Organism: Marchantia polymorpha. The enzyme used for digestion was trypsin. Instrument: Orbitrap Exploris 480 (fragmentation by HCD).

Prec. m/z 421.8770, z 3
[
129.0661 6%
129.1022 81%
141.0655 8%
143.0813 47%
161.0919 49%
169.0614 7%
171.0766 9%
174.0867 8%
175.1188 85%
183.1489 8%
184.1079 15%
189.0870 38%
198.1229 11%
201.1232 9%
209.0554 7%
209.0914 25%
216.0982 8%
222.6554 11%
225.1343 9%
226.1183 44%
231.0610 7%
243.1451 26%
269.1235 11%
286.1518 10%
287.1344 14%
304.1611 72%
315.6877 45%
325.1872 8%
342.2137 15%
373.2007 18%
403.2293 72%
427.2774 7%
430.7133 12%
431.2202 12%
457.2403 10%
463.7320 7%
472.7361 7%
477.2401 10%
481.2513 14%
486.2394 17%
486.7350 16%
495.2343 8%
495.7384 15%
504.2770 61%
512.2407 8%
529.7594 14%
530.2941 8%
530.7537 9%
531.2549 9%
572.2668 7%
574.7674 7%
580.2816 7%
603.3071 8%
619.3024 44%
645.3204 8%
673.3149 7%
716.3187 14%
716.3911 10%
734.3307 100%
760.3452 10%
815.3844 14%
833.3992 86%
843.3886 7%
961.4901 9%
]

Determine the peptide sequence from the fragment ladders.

Precursor at m/z 421.8770 and 3+, hence neutral mass 1262.609 Da.

y ladder (C-terminus first), start = water + proton (19.018):
y1 175.1188: +156.1010 = R
y2 304.1611: +129.0423 = E
y3 403.2293: +99.0682 = V
y4 504.2770: +101.0477 = T
y5 619.3024: +115.0254 = D
y6 734.3307: +115.0283 = D
y7 833.3992: +99.0685 = V
y8 961.4901: +128.0909 = K
Delta (MH+ - last y): 302.13 = a stretch of undetermined residues

Starting from a proton (1.007), the b series reads from the N-terminus:
b2 189.0870: +188.0797 = possibly G + M, or S + T
b4 431.2202: +242.1332 = possibly E + L/I, or K + N
b5 530.2941: +99.0739 = V
b6 645.3204: +115.0263 = D
b7 760.3452: +115.0248 = D

The complement of y 961.4901 lies 114.05 from b 189.0870: N

Sequence with mass gaps: [188.0797]NKVDDTVER.

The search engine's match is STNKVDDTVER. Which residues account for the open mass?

Gap 188.0797 -> ST (188.080)
Peptide mass: 1262.610 Da (calculated).

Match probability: 99%
Marked peaks:
  161.0919 a2
  171.0766 b2-H2O
  175.1188 y1
  189.0870 b2
  201.1232 TV internal
  216.0982 TN internal
  231.0610 DD internal
  243.1451 NK internal
  286.1518 y2-H2O
  287.1344 y2-NH3
  304.1611 y2
  342.2137 NKV internal
  403.2293 y3
  431.2202 b4
  457.2403 NKVD internal
  472.7361 y8-NH3^2+
  481.2513 y8^2+
  504.2770 y4
  529.7594 y9-NH3^2+
  530.2941 b5
  580.2816 y10-NH3^2+
  619.3024 y5
  645.3204 b6
  716.3187 y6-H2O
  734.3307 y6
  760.3452 b7
  815.3844 y7-H2O
  833.3992 y7
  843.3886 b8-H2O
  961.4901 y8